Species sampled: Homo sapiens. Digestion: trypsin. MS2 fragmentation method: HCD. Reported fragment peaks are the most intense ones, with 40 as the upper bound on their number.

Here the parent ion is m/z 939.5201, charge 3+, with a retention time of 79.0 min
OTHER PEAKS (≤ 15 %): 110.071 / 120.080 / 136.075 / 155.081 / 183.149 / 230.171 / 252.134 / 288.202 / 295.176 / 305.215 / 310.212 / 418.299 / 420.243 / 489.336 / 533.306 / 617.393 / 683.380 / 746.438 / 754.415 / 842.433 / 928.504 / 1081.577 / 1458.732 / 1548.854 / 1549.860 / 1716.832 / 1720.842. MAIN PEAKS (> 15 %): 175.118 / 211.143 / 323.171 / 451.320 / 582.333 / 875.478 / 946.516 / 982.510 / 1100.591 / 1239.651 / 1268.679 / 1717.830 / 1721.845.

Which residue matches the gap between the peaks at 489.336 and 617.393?
A difference of 128.057 is observed; it matches glutamine (Q), residue mass 128.059.

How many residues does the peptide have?
Peptide length = 26 residues.

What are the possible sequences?
* [+304.2071]-LAQEEAPGPAPLVSAVPMATPAPAAR (prob. 90%)

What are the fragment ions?
y1 +R (175.118), y6 (582.333), y7 +T (683.380), y8 +A (754.415), y10 +PM (982.510), y11 +V (1081.577), y13 +SA (1239.651), y16 +PLV (1548.854), b1 +[+304.2071]-L (418.299), b2 +A (489.336), b3 +Q (617.393), b4 +E (746.438), b5 +E (875.478), b6 +A (946.516), b8 +PG (1100.591), b10 +PA (1268.679), b6-18 (928.504), int PG (155.081), int PL-28 (183.149), int PL (211.143), int PGP (252.134), int PLV (310.212), int APGP (323.171), int PGPAPL (533.306), tag ion (305.215), y16 isotope (1549.860)

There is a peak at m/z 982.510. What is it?
m/z 982.510 is y10: the last 10 residues (PMATPAPAAR), charge 1+.

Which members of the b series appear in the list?
b1, b2, b3, b4, b5, b6, b8 and b10.

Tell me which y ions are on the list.
y1, y6, y7, y8, y10, y11, y13 and y16.

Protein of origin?
Calmodulin-regulated spectrin-associated protein 3 (CAMSAP3, Q9P1Y5), residues 938 to 963.